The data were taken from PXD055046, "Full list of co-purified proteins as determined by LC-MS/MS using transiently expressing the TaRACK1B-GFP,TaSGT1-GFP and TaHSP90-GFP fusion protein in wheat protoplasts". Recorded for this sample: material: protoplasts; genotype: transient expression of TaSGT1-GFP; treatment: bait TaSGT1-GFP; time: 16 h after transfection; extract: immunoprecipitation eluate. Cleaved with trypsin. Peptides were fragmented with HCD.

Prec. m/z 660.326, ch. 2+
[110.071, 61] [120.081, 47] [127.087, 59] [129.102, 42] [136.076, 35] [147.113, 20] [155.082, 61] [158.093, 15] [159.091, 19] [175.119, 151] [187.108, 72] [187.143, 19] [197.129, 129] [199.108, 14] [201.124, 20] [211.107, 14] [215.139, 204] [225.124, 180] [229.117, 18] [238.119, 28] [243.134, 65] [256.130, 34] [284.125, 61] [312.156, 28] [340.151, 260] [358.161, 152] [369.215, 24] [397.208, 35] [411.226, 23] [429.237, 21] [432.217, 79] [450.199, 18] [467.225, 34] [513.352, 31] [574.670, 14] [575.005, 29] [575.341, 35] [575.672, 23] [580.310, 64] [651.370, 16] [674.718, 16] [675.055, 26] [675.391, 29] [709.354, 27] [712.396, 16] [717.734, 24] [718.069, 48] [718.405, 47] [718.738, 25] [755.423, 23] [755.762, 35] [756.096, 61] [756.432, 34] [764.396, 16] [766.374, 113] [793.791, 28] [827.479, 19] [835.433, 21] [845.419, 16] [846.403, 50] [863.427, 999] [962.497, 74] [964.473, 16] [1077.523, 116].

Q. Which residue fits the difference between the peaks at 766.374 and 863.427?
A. With a residue mass of 97.053, proline (P) matches the gap of 97.053.

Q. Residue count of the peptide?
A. Its length is 11 residues.

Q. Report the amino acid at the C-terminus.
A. Arginine, R.

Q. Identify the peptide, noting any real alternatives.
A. ELDVPGEIYER, near certain

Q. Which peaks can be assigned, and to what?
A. 127.087 [internal-PG-CO]; 136.076 [imm Y]; 155.082 [internal-PG]; 158.093 [y1-NH3]; 175.119 [y1]; 197.129 [internal-VP]; 201.124 [internal-LD-CO]; 215.139 [a2]; 225.124 [b2-H2O]; 229.117 [internal-LD]; 243.134 [b2]; 284.125 [internal-PGE]; 312.156 [internal-DVP]; 340.151 [b3-H2O]; 358.161 [b3]; 397.208 [internal-PGEI]; 432.217 [y7^2]; 450.199 [y3-NH3]; 467.225 [y3]; 580.310 [y4]; 709.354 [y5]; 766.374 [y6]; 845.419 [y7-H2O]; 846.403 [y7-NH3]; 863.427 [y7]; 962.497 [y8]; 1077.523 [y9]

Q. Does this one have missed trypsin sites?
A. No site was missed.

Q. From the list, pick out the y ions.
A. y1, y3, y4, y5, y6, y7, y8 and y9.